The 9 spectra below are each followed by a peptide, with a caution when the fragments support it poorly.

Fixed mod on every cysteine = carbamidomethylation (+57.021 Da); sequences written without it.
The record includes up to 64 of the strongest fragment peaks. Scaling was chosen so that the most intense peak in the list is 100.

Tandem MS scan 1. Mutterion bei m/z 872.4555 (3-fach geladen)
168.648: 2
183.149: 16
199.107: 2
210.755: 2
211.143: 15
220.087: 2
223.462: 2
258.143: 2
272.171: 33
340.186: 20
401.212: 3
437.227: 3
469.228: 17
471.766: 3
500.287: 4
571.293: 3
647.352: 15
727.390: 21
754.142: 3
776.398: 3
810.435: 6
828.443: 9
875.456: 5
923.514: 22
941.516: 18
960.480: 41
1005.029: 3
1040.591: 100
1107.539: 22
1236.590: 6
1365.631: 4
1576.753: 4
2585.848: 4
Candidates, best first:
#1 [+26.0157]-FFLHGVTLVPIEEFSPEFVEPR (0.85)
#2 something else (0.15)
PTMs: an acetaldehyde adduct on the N-terminus | Theoretical neutral mass: 2614.3472 Da | Bond coverage: 15 of 21 | Source protein: Laminin subunit alpha-5 (LAMA5, O15230) | Observed mass: 2614.345 Da | Order not fixed by the main ion series: F1-H4, G5-V6, P10-I11, P21-R22
Peak identities:
ion	m/z
internal PI-CO	183.149
internal PI	211.143
internal GVT	258.143
y2	272.171
internal PIE	340.186
y3	401.212
y7^2+	437.227
internal PIEE	469.228
y4	500.287
b4	571.293
y5	647.352
b6	727.390
y6	776.398
b7-H2O	810.435
b7	828.443
b8-H2O	923.514
b8	941.516
y8	960.480
b9	1040.591
y9	1107.539
y10	1236.590
y11	1365.631

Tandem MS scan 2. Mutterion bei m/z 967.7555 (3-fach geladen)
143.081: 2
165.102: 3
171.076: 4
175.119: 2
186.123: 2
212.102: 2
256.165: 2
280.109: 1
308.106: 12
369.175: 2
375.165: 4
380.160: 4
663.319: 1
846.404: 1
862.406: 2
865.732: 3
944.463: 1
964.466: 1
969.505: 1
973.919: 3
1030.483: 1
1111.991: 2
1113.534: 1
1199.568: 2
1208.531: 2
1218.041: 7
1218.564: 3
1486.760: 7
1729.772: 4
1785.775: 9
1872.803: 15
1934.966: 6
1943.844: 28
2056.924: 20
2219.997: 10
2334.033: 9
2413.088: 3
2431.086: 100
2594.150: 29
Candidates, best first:
#1 FCYPNYLASGAWQ[+0.9840]SSCYRPICGSR (0.70)
#2 something else (0.30)
Observed mass: 2900.245 Da
Peak identities:
ion	m/z
y1	175.119
internal PN	212.102
a2	280.109
b2	308.106
internal YPN	375.165
y15	1785.775
y16	1872.803
y17	1943.844
y18	2056.924
y19	2219.997
y20	2334.033
y21-H2O	2413.088
y21	2431.086
y22	2594.150

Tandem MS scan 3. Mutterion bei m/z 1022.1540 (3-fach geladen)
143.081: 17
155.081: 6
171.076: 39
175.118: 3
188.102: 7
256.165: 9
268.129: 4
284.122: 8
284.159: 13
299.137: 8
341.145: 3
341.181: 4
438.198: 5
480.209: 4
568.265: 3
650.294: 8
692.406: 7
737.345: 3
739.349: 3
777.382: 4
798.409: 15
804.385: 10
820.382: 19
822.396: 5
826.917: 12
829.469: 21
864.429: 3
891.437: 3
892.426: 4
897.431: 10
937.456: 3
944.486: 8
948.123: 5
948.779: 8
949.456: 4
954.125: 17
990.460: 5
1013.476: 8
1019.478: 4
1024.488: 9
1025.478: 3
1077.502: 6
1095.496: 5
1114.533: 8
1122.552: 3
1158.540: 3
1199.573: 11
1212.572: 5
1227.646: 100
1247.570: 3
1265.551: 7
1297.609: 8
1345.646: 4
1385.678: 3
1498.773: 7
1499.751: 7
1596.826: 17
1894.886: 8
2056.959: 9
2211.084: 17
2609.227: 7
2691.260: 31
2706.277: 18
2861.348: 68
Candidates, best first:
#1 GFP[+15.9949]GPP[+15.9949]GPDGLP[+15.9949]GSMGPP[+15.9949]GTPSVDHGFLVTR (0.25)
#2 GFP[+15.9949]GPPGPDGLP[+15.9949]GSM[+15.9949]GPP[+15.9949]GTPSVDHGFLVTR (0.05)
#3 something else (0.70)
Too few site-determining ions to place the modification firmly.
Observed mass: 3063.440 Da
Peak identities under the best match:
ion	m/z
y1	175.118
internal P[+15.9949]GP	268.129
internal GLP[+15.9949]	284.159
internal GLP[+15.9949]G	341.181
internal P[+15.9949]GPP[+15.9949]G	438.198
internal PP[+15.9949]GPD	480.209
y6	692.406
b8	739.349
y15^2+	798.409
y16^2+	826.917
y7	829.469
y17^2+	892.426
y8	944.486
y29^3+	954.125
b11	1024.488
y11	1227.646
y27^2+	1345.646
y14	1498.773
y22	2211.084

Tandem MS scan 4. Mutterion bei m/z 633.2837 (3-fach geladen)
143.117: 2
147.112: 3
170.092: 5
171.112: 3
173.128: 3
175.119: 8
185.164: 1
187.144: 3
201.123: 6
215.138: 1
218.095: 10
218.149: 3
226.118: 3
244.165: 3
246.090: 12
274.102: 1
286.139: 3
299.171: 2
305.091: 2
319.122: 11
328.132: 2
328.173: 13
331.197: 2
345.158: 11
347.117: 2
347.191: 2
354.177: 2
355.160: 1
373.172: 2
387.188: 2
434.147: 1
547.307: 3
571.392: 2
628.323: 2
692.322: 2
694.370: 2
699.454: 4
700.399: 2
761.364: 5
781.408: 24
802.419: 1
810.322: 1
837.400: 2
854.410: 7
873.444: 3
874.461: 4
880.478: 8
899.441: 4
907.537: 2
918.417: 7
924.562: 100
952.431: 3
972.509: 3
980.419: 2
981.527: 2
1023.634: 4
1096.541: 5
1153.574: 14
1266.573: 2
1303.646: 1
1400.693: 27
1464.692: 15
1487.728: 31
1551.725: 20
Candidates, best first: unassigned
Observed mass: 1896.829 Da

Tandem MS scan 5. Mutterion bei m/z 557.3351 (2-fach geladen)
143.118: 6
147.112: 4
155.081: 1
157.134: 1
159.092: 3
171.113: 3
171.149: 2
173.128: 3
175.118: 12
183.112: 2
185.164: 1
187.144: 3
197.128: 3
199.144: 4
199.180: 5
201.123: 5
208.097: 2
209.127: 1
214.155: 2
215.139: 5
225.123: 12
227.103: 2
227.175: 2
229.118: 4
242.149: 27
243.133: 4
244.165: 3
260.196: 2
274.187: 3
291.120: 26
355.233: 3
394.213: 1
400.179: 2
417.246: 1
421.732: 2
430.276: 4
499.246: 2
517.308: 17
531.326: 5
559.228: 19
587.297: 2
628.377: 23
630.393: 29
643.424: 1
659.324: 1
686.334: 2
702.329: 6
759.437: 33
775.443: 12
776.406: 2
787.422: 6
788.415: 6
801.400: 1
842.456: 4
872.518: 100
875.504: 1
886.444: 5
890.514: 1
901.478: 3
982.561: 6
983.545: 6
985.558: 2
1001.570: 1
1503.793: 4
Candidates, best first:
#1 LQLELSK[+27.9949]VR (0.90)
PTMs: formylation on K7 | Formula: C49H88N14O15 | Theoretical neutral mass: 1112.6554 Da | Bond coverage: 7 of 8 | Source protein: Prelamin-A/C (LMNA, P02545) | Observed mass: 1112.656 Da | Order not fixed by the main ion series: L1-Q2
Peak identities:
ion	m/z
internal LS-CO	173.128
y1	175.118
internal LS-H2O	183.112
internal LS	201.123
a2	214.155
internal LE-CO	215.139
b2-NH3	225.123
b2	242.149
internal LE	243.133
y2	274.187
b3	355.233
y3	430.276
y4	517.308
y5	630.393
y6	759.437
y7	872.518
y8-H2O	982.561
y8-NH3	983.545

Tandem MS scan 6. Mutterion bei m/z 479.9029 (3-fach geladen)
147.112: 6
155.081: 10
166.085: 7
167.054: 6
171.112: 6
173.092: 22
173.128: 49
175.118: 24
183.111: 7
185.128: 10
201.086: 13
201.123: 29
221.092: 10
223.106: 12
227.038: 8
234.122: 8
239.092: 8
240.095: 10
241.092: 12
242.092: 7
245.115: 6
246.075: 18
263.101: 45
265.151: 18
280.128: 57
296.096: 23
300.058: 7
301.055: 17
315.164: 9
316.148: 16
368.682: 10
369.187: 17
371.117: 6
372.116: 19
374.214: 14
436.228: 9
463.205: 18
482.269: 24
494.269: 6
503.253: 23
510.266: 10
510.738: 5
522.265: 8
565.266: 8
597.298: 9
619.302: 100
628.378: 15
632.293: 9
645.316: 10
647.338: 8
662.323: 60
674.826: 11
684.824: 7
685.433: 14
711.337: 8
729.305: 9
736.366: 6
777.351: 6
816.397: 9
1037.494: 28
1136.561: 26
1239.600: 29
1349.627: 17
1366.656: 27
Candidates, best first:
#1 AETVQAALEEAQR and a sodium ion in place of a proton (+21.982 Da), position not fixed by the fragments (0.90)
Source protein: Laminin subunit beta-2 (LAMB2, P55268) | Observed mass: 1436.687 Da
Peak identities:
ion	m/z
a2	173.092
y1	175.118
b2	201.086
y3	374.214
y4	503.253
y9-NH3^2+	510.738
y11^2+	619.302
y12-H2O^2+	674.826
y9	1037.494
y10	1136.561
y12-NH3	1349.627
y12	1366.656

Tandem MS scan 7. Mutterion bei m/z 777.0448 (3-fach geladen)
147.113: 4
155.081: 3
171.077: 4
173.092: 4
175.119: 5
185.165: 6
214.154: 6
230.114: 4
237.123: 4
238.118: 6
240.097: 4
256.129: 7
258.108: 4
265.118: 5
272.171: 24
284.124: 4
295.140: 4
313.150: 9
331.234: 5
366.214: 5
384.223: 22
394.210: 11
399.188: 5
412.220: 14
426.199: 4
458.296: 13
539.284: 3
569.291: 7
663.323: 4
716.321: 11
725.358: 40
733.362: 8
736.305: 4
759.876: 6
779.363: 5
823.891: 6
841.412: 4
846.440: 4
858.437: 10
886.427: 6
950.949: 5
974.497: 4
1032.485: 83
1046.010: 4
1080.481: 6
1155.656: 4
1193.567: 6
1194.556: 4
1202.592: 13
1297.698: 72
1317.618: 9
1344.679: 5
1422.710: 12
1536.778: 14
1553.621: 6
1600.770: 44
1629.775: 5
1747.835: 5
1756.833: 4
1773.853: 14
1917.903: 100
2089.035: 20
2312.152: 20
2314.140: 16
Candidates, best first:
#1 GPTGVP[+15.9949]GFP[+15.9949]GLDGIP[+15.9949]GHP[+15.9949]GP[+15.9949]P[+15.9949]GPR (0.65)
#2 something else (0.35)
Observed mass: 2328.113 Da
Peak identities:
ion	m/z
b2	155.081
internal P[+15.9949]G	171.077
y1	175.119
b3-H2O	238.118
b3	256.129
y2	272.171
internal P[+15.9949]GP[+15.9949]	284.124
b4-H2O	295.140
b4	313.150
a5	384.223
b5-H2O	394.210
internal P[+15.9949]GLD	399.188
b5	412.220
internal P[+15.9949]GLDGI	569.291
y7	725.358
y19-NH3^2+	950.949
y10	1032.485
y12	1202.592
y13	1317.618
y16	1600.770
y17	1747.835
b19-H2O	1756.833
y19	1917.903

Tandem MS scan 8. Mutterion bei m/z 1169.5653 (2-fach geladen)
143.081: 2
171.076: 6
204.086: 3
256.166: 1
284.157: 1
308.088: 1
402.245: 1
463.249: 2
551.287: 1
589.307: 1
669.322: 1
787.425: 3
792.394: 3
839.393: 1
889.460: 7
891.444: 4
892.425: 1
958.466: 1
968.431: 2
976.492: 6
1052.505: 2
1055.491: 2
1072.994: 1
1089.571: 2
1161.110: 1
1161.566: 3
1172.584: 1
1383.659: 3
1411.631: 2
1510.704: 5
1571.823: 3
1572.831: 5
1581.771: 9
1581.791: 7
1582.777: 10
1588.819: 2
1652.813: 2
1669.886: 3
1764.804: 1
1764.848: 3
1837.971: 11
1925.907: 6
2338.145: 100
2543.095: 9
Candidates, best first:
#1 QDVGQSAAPTFM[+15.9949]ISPETVTGTGK (0.85)
#2 something else (0.15)
PTMs: oxidation on M12 | Formula: C99H160N26O37S | Theoretical neutral mass: 2337.1158 Da | Bond coverage: 8 of 22 | Source protein: Microtubule-associated protein 4 (MAP4, P27816) | Observed mass: 2337.116 Da | Peptide ends: one end was not made by the enzyme | Order not fixed by the main ion series: Q1-A7, P9-T10, F11-M12, E16-V18, T19-K23
Peak identities:
ion	m/z
y5	463.249
y8	792.394
y9	889.460
y10-H2O	958.466
y10	976.492
y11	1089.571
y13	1383.659
y15	1581.791
y16-CH4SO	1588.819
y16	1652.813

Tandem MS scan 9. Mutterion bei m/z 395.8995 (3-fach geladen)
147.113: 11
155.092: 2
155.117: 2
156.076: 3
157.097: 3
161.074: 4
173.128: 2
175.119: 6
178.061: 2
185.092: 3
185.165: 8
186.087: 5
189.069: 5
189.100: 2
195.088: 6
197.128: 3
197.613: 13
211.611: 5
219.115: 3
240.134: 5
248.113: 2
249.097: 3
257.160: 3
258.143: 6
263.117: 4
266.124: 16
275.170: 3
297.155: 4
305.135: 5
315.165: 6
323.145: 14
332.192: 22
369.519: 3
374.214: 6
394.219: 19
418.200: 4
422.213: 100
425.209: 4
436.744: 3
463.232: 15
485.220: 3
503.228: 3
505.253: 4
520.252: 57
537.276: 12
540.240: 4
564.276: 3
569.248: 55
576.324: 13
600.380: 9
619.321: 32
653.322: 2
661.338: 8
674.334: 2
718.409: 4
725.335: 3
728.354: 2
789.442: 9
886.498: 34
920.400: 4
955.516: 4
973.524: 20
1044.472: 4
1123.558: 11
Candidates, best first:
#1 VLSPADK[+14.0157]TNVK (0.30)
#2 VLSPAD[+14.0157]KTNVK (0.05)
#3 something else (0.65)
Too few site-determining ions to place the modification firmly.
Observed mass: 1184.677 Da
Peak identities under the best match:
ion	m/z
y1	147.113
a2	185.165
y6	718.409
y7	789.442
y8	886.498
y9-H2O	955.516
y9	973.524

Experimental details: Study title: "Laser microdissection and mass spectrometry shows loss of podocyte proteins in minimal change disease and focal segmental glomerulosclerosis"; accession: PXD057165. Sample organism: Homo sapiens. Cleaved with trypsin. Acquisition instrument: Q Exactive.